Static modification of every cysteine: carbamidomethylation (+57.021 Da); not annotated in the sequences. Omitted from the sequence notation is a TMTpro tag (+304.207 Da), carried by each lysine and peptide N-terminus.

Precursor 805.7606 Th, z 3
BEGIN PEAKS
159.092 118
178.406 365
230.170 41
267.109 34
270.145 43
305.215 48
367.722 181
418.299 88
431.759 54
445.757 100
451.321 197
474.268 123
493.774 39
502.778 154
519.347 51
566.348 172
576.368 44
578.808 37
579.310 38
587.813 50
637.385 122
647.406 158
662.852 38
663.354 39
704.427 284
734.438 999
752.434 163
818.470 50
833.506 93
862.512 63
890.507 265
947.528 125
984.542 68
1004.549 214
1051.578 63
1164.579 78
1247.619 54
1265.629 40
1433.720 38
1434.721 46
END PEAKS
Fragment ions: 451.32 y1 +K | 566.35 y2 +D | 637.39 y3 +A | 734.44 y4 +P | 367.72 y4 2+ | 833.51 y5 +V | 1051.58 y7 +SM | 418.30 b1 +L | 519.35 b2 +T | 576.37 b3 +G | 647.41 b4 +A | 704.43 b5 +G | 890.51 b6 +W | 947.53 b7 +G | 1004.55 b8 +G | 1164.58 b9 +C | 1265.63 b10 +T | 474.27 y6-NH3 2+ | 1247.62 b10-H2O | 1433.72 b12-H2O | 862.51 a6 | 159.09 immonium W | 305.22 intact tag | 1434.72 b12-H2O M+1
Proposed sequence: LTGAGWGGCTVSMVPADK
Estimated confidence: 0.99
Competing matches: none
Mods: only the fixed ones; Monoisotopic mass: 2414.2583 Da; Share of listed intensity explained: 74%; Bond coverage: 16 of 17; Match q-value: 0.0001; Protein match: N-acetylgalactosamine kinase (GALK2, Q01415); Location: 399-416; Organism: Homo sapiens; Order not fixed by the main ion series: S12-M13

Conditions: Species sampled: Homo sapiens. Cells lysed in 8 M urea/EPPS, reduced (TCEP), alkylated (iodoacetamide), methanol-chloroform precipitated, trypsin digested, TMT labelled and fractionated; analysed on Orbitrap Fusion Lumos. The digest was prepared with trypsin. Which instrument and fragmentation? Orbitrap Fusion Lumos and HCD.